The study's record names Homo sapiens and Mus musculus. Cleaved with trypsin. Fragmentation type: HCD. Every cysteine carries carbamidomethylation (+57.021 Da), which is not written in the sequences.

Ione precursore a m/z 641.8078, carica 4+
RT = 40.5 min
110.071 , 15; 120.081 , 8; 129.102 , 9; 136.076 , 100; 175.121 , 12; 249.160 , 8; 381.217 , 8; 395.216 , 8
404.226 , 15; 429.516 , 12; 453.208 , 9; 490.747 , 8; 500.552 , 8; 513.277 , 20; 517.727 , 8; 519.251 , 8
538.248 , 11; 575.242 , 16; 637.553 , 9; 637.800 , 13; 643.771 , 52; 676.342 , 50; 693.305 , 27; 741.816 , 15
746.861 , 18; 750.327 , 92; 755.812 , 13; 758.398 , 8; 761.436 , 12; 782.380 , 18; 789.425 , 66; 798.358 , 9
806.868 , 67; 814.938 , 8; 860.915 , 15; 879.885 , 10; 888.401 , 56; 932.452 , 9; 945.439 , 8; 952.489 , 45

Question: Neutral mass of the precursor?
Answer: Applying (m/z − 1.00728) × 4 yields 2563.202 Da.

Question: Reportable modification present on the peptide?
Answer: None.

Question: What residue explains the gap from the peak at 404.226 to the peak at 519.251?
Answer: Subtraction gives 115.025, which matches the residue mass of aspartate (D) (115.027).

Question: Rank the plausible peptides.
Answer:
1. GRGLEYLYLNVHDEDRDDQTR	high, 99%

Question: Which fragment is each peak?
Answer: 136.076 = imm. Y; 750.327 = y12^2+; 806.868 = y13^2+; 789.425 = b7; 888.401 = y14^2+; 643.771 = y10^2+; 676.342 = b6; 952.489 = b8; 693.305 = y11^2+; 513.277 = b5; 575.242 = y9^2+; 404.226 = y3; 741.816 = y12-NH3^2+; 110.071 = imm. H; 637.800 = prec-NH3^4+ isotope; 175.121 = y1; 429.516 = y10^3+; 538.248 = y13^3+; 879.885 = y14-NH3^2+; 453.208 = y7^2+; 798.358 = y13-NH3^2+; 637.553 = prec-NH3^4+; 517.727 = y8^2+; 500.552 = y12^3+; 519.251 = y4; 395.216 = b7^2+

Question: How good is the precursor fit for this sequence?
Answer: Theory gives m/z 641.8086; the error is then -1.2 ppm.

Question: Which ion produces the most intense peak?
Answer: The annotation at m/z 136.076 is imm. Y, which stands for the immonium ion of tyrosine.